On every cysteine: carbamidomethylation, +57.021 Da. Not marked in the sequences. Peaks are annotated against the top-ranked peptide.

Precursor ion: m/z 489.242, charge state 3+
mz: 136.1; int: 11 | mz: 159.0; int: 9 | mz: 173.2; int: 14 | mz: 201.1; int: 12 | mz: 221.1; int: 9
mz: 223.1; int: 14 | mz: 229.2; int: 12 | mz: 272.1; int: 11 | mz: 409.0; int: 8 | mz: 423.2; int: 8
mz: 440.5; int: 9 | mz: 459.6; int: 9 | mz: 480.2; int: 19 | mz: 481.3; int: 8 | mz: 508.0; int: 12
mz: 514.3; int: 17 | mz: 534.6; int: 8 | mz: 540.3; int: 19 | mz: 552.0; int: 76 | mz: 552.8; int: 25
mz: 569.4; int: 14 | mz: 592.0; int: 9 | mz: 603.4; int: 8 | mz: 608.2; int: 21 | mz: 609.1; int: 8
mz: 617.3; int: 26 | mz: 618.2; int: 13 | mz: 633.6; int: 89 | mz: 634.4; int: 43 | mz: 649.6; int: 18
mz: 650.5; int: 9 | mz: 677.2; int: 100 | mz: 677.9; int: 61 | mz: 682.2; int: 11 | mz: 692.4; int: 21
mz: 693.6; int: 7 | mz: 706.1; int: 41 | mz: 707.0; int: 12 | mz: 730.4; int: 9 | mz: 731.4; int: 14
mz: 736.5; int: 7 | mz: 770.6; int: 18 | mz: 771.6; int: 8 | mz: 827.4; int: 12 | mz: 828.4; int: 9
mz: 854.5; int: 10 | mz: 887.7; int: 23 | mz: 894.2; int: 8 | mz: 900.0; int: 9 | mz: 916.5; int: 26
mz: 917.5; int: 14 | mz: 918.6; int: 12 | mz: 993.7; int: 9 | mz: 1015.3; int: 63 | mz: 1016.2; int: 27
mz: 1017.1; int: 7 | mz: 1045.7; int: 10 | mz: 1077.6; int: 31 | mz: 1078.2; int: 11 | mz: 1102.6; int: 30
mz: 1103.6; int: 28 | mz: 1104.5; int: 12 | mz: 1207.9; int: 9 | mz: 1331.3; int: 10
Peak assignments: 423.2 y3; 480.2 y4; 617.3 y5; 730.4 y6; 916.5 y7; 1045.7 y8; 1102.6 y9; 552.0 y9^2; 633.6 y10^2; 677.2 y11^2; 201.1 b2; 736.5 b6; 173.2 a2; 136.1 imm(Y); 159.0 imm(W); 481.3 y4 13C; 618.2 y5 13C; 917.5 y7 13C
Proposed peptides:
1) LSYGEWLHGFEK - very high, 99%
Modifications: none
Monoisotopic mass: 1464.7038 Da
Share of listed intensity explained: 39%
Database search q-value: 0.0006
Species: Homo sapiens
Order not fixed by the main ion series: F10-K12

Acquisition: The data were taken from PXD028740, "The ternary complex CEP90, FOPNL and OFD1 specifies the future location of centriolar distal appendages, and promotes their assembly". The sample was sourced from Homo sapiens. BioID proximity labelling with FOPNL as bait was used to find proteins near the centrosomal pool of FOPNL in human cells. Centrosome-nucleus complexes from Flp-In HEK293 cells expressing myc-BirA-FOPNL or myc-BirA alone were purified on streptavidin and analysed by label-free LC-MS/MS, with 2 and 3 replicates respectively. Sample details: strain: HEK293 Flp-In T-REx; material: centrosome-nucleus complexes; extract: streptavidin pull-down (BioID). Cleaved with trypsin. Which instrument and fragmentation? Orbitrap Fusion and CID. Expect fragment mass errors of up to 0.5 m/z.